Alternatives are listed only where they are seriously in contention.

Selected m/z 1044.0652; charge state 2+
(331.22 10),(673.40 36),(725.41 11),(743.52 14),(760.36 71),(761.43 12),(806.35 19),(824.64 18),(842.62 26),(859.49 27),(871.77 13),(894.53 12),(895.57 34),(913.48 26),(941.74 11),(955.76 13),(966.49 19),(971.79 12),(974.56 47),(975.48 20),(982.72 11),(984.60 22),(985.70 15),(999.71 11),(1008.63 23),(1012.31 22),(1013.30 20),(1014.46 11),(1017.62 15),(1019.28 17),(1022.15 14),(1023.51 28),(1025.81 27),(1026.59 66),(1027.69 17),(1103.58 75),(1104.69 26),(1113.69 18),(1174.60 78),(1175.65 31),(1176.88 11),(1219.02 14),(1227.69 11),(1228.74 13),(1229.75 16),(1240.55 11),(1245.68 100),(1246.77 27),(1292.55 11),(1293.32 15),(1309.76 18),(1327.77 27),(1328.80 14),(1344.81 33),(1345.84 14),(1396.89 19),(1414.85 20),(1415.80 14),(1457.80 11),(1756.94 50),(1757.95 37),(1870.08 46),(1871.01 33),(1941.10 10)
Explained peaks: [(331.22, "y3 +IAK"), (673.40, "y6 +DNI"), (760.36, "y7 +S"), (859.49, "y8 +V"), (974.56, "y9 +D"), (1103.58, "y10 +E"), (1174.60, "y11 +A"), (1245.68, "y12 +A"), (1344.81, "y13 +V"), (1457.80, "y14 +L"), (1008.63, "y20²⁺"), (743.52, "b8"), (842.62, "b9 +V"), (913.48, "b10 +A"), (984.60, "b11 +A"), (1113.69, "b12 +E"), (1228.74, "b13 +D"), (1327.77, "b14 +V"), (1414.85, "b15 +S"), (1756.94, "b18 +DNI"), (1870.08, "b19 +I"), (1941.10, "b20 +A"), (1227.69, "y12-H2O"), (999.71, "y20-H2O²⁺"), (725.41, "b8-H2O"), (824.64, "b9-H2O"), (895.57, "b10-H2O"), (1309.76, "b14-H2O"), (761.43, "y7 M+1"), (975.48, "y9 M+1"), (985.70, "b11 M+1"), (1104.69, "y10 M+1"), (1175.65, "y11 M+1"), (1246.77, "y12 M+1"), (1328.80, "b14 M+1"), (1345.84, "y13 M+1"), (1415.80, "b15 M+1"), (1757.95, "b18 M+1"), (1871.01, "b19 M+1")]
Suggested sequence: ASTIVSALVAAEDVSDNIIAK (99%)
Modified residues: none
Theoretical neutral mass: 2086.1158 Da
Error: +0.0 ppm
Bond coverage: 13 of 20
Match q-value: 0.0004
Protein: HEAT repeat-containing protein 1 (HEATR1, Q9H583)
Position in protein: 221-241
Taxon: Homo sapiens
Peptide ends: one end was not made by the enzyme
Order not shown by the fragments: S2-A7, D16-I18

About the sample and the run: Sample organism: Homo sapiens. Experimental condition: strain: HEK293T; material: cells; treatment: bait: MALAT1-targeting guide RNA; method: CARPID proximity labelling, LC-MS/MS. Proteolytic enzyme: trypsin. Low-resolution MS/MS; allow 0.5 m/z on fragment masses.